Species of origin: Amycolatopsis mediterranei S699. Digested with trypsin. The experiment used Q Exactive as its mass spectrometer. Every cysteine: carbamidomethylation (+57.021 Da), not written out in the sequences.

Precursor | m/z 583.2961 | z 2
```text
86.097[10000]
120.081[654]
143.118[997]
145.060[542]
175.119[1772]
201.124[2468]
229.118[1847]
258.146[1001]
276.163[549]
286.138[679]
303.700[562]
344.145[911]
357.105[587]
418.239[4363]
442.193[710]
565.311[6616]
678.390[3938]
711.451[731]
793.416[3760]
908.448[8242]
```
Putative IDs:
1) SGLDDLFAATR (prob. 0.99)
Theoretical neutral mass: 1164.5775 Da
Mass error: +0.1 ppm
Explained intensity: 93%
Backbone bonds with an ion: 8 of 10
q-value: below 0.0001
Taxon: Amycolatopsis mediterranei
Order taken from the database: S1-G2
Fragment annotation:
```text
86.097[10000] <L/I immonium>
120.081[654] <F immonium>
143.118[997] <?>
145.060[542] <b_2>
175.119[1772] <y_1>
201.124[2468] <internal-LD-CO>
229.118[1847] <internal-LD>
258.146[1001] <b_3>
276.163[549] <y_2>
286.138[679] <internal-GLD>
303.700[562] <?>
344.145[911] <internal-LDD>
357.105[587] <?>
418.239[4363] <y_4>
442.193[710] <?>
565.311[6616] <y_5>
678.390[3938] <y_6>
711.451[731] <?>
793.416[3760] <y_7>
908.448[8242] <y_8>
```